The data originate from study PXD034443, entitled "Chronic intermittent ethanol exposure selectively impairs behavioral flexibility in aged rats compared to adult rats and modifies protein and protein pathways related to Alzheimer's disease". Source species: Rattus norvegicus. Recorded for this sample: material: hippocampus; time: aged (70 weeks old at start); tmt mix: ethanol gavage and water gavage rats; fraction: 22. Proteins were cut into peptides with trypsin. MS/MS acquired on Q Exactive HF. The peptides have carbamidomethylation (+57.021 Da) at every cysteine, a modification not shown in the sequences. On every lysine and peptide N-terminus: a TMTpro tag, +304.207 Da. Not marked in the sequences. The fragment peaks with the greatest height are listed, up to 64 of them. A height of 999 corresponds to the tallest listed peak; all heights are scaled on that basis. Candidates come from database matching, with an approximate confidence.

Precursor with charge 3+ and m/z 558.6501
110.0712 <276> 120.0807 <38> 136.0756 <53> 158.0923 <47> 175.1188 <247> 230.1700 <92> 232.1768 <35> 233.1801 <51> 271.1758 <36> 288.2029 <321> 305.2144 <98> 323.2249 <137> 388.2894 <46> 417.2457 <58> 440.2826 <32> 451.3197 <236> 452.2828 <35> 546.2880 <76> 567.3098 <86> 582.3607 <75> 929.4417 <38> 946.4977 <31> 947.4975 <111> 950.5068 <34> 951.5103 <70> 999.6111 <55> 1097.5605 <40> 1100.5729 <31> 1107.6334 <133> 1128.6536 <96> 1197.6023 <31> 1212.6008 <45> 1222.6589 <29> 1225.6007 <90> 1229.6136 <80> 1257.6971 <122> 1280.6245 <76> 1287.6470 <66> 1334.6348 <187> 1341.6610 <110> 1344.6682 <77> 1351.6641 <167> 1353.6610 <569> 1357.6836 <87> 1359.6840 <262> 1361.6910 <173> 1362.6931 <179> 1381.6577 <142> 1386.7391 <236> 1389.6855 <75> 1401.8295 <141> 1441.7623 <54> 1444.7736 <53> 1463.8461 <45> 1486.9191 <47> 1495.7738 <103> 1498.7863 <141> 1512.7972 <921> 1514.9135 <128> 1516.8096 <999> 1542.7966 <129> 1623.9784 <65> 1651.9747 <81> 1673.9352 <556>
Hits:
1. FDKEEEIR: secure, 99%
Molecular formula: C62[13C]14H122N14[15N]4O23
Calculated monoisotopic mass: 1672.9281 Da
Precursor error: +0.2 ppm
Explained intensity: 25%
Bonds covered: 7 of 7
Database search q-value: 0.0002
Fragment matches: 1673.9352 [p] | 288.2029 [y2] | 175.1188 [y1] | 1386.7391 [b6] | 1107.6334 [y6] | 1257.6971 [b5] | 305.2144 [whole tag] | 1128.6536 [b4] | 567.3098 [b2] | 546.2880 [y4] | 417.2457 [y3] | 999.6111 [b3] | 158.0923 [y1-NH3] | 120.0807 [imm. F] | 271.1758 [y2-NH3] | 452.2828 [b1] | 1222.6589 [y7]